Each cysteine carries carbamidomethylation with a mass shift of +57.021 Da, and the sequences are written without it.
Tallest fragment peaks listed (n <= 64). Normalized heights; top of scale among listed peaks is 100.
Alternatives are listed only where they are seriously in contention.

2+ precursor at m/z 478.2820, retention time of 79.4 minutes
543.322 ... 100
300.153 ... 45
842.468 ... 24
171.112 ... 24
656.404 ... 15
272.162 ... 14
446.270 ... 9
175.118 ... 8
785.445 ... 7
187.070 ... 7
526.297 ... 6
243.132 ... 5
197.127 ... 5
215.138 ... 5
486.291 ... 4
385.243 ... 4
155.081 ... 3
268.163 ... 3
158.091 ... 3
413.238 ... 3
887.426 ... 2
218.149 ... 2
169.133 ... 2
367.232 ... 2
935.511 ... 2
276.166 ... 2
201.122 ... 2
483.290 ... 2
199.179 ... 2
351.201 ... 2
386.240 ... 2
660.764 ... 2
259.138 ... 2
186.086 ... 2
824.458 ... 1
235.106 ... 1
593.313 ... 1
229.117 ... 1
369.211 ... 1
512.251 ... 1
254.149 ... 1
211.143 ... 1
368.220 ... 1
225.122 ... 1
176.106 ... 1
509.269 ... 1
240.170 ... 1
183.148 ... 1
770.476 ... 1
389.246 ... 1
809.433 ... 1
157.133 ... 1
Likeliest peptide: LGELPGLTR
Match confidence: near certain, 99%
Modifications: none
Mass error: -0.4 ppm
Matched intensity: 88%
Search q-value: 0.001
Observed mass: 954.549 Da
Annotated peaks:
* 175.118 = y1
* 276.166 = y2
* 389.246 = y3
* 446.270 = y4
* 543.322 = y5
* 272.162 = y5++
* 656.404 = y6
* 785.445 = y7
* 842.468 = y8
* 171.112 = b2
* 300.153 = b3
* 413.238 = b4
* 158.091 = y1-NH3
* 259.138 = y2-NH3
* 526.297 = y5-NH3
* 824.458 = y8-H2O
* 385.243 = a4
* 155.081 = PG internal
* 183.148 = LP-CO internal
* 187.070 = GE internal
* 197.127 = LT-H2O internal
* 211.143 = LP internal
* 215.138 = LT internal
* 225.122 = EL-H2O internal
* 243.132 = EL internal
* 268.163 = LPG internal
* 369.211 = PGLT internal

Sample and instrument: Digestion enzyme: trypsin. Measurements were performed with Q Exactive as the instrument.